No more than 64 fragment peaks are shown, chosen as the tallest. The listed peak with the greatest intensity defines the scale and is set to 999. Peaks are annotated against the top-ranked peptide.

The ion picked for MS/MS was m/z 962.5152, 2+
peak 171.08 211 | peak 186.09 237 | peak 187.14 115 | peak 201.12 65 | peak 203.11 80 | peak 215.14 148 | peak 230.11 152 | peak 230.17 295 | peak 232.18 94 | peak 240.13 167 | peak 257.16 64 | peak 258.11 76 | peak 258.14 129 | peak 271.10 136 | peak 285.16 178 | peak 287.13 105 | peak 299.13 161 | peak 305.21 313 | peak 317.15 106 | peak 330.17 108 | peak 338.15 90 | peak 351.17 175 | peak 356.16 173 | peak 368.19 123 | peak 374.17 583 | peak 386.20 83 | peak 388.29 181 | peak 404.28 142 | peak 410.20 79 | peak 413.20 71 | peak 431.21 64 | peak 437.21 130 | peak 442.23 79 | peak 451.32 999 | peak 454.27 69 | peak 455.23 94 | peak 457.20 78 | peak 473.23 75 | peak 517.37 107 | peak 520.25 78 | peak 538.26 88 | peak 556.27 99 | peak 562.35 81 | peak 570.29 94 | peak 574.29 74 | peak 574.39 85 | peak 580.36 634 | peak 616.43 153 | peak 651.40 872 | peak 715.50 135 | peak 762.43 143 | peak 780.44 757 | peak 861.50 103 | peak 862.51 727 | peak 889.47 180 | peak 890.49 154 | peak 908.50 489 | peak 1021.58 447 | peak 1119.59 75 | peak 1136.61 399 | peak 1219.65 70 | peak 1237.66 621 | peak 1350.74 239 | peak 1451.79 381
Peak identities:
451.32 y1
580.36 y2
651.40 y3
780.44 y4
908.50 y5
1021.58 y6
1136.61 y7
1237.66 y8
1350.74 y9
1451.79 y10
317.15 b3
374.17 b4
473.23 b5
574.29 b6
562.35 y2-18
762.43 y4-18
890.49 y5-18
1119.59 y7-17
1219.65 y8-18
171.08 b2-18
299.13 b3-18
356.16 b4-18
455.23 b5-18
556.27 b6-18
186.09 internal QG
187.14 internal TL-28
201.12 internal VT
215.14 internal TL
230.11 internal TQ
240.13 internal GVT-18
258.11 internal QE
258.14 internal GVT
285.16 internal QGV
287.13 internal TQG
330.17 internal LTD
386.20 internal TQGV
431.21 internal TLTD
442.23 internal LQEA
305.21 tag ion
Call: STQGVTLTDLQEAEK(tmtpro)
ID confidence: 99%
Modified residues: a TMTpro tag on K15
Molecular formula: C75[13C]7H139N19[15N]2O31
Stretches of unproven order: S1-Q3

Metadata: This sample is of Mus musculus origin. Sample details: strain: C57BL/6J; genotype: wild type; mixed in run: ages 6, 15, 24 and 30 months. Proteolysis was carried out with trypsin. Data were collected on Orbitrap Fusion Lumos.